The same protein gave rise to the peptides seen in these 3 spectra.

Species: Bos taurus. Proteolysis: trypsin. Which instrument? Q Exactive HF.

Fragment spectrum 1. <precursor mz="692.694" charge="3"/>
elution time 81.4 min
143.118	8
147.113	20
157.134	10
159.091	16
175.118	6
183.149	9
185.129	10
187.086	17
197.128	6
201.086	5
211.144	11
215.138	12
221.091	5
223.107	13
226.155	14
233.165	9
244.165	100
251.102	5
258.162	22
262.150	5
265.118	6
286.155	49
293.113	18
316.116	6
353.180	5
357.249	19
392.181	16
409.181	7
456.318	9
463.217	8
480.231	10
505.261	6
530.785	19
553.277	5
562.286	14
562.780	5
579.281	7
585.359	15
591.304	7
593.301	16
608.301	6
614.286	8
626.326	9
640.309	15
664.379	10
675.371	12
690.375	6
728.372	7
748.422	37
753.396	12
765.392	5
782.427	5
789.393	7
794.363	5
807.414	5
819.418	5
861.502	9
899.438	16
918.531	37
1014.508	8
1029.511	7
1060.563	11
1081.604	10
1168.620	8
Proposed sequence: VWIGTSYTSYGLYEVIPK
Confidence: 0.99
Close rivals: n/a
Peak assignments:
mz,ion
147.113,y1+
159.091,immonium W
183.149,int. IP-CO
211.144,int. IP
221.091,int. YG
223.107,int. SY-CO
226.155,y2-H2O+
244.165,y2+
251.102,int. SY
258.162,a2+
265.118,int. YT
286.155,b2+
293.113,int. YE
357.249,y3+
392.181,int. YEV
456.318,y4+
463.217,int. GLYE
505.261,int. LYEV
585.359,y5+
626.326,b6-H2O+
748.422,y6+
789.393,b7-H2O+
861.502,y7+
918.531,y8+
1081.604,y9+
1168.620,y10+

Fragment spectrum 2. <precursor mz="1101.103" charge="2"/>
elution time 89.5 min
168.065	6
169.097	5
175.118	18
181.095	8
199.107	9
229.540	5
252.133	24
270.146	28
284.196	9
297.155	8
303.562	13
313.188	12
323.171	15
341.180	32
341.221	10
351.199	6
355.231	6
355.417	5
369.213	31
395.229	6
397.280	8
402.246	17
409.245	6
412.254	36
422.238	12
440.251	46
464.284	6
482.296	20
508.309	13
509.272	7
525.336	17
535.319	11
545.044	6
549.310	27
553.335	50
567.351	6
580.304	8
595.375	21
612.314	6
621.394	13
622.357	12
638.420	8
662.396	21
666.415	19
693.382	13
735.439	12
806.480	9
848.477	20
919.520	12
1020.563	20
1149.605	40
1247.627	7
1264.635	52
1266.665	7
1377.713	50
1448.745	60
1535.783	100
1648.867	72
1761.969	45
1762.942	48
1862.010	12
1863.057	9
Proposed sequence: APTAVLLSALDETAWLFNLR
Confidence: 0.99
Close rivals: n/a
Peak assignments:
mz,ion
169.097,b2+
175.118,y1+
181.095,int. PT-H2O
199.107,int. PT
252.133,b3-H2O+
270.146,b3+
284.196,int. AVL
313.188,a4+
323.171,b4-H2O+
341.180,b4+
369.213,int. PTAV
397.280,int. AVLL
402.246,y3+
412.254,a5+
422.238,b5-H2O+
440.251,b5+
482.296,int. PTAVL
525.336,a6+
535.319,b6-H2O+
549.310,y4+
553.335,b6+
638.420,a7+
662.396,y5+
666.415,b7+
735.439,b8-H2O+
806.480,b9-H2O+
848.477,y6+
919.520,y7+
1020.563,y8+
1149.605,y9+
1264.635,y10+
1377.713,y11+
1448.745,y12+
1535.783,y13+
1648.867,y14+
1761.969,y15+

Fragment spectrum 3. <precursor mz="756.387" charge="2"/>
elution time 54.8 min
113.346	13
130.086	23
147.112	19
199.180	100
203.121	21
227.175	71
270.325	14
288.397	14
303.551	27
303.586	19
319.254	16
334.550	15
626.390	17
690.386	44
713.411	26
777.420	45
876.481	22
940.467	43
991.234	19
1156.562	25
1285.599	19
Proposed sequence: LLEDTYSPVM[+15.9949]VTK
Confidence: 0.99
Close rivals: n/a
Peak assignments:
mz,ion
130.086,y1-NH3+
147.112,y1+
199.180,a2+
227.175,b2+
626.390,y6-CH4SO+
690.386,y6+
777.420,y7+
876.481,y8-CH4SO+
940.467,y8+
1156.562,y10+
1285.599,y11+

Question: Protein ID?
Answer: Xaa-Pro aminopeptidase 2 (XPNPEP2, E1B735).

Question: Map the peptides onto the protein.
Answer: APTAVLLSALDETAWLFNLR (232-251), VWIGTSYTSYGLYEVIPK (321-338), LLEDTYSPVMVTK (341-353).

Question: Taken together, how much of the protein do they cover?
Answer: 51 of 673 residues (8%).